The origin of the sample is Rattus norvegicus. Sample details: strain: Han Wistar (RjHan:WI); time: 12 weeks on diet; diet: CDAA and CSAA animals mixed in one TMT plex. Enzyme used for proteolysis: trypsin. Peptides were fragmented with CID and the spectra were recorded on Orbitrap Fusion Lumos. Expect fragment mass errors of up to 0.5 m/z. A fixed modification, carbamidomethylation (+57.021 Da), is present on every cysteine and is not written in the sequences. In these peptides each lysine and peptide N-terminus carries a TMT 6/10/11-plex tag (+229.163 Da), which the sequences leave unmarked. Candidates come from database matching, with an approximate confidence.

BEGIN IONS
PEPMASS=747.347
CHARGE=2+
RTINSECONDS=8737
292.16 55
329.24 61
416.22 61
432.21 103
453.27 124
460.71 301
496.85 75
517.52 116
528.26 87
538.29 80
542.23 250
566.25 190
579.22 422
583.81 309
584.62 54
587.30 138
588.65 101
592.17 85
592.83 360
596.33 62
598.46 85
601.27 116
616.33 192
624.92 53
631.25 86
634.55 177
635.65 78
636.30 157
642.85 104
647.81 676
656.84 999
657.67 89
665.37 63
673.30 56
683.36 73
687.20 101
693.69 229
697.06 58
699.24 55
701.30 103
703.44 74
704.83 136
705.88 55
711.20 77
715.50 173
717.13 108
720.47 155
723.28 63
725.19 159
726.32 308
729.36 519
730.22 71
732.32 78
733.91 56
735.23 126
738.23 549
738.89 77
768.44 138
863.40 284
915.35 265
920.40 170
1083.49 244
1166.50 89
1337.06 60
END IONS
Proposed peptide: FSDFHGYTQY
Confidence: 99%
PTMs: only the fixed ones
Chemical formula: C68[13C]4H93N14[15N]O20
Backbone bonds with an ion: 7 of 9
Taxon: Rattus norvegicus
Specificity: one end was not made by the enzyme
Order not fixed by the main ion series: F1-D3
Assigned peaks: 631.25 y5+; 768.44 y6+ +H; 915.35 y7+ +F; 579.22 b3+ +FSD; 726.32 b4+ +F; 863.40 b5+ +H; 432.21 b5++; 920.40 b6+ +G; 460.71 b6++; 1083.49 b7+ +Y; 542.23 b7++; 592.83 b8++ +T; 656.84 b9++ +Q; 292.16 y2-H2O+; 1166.50 b8-H2O+; 738.23 precursor-H2O++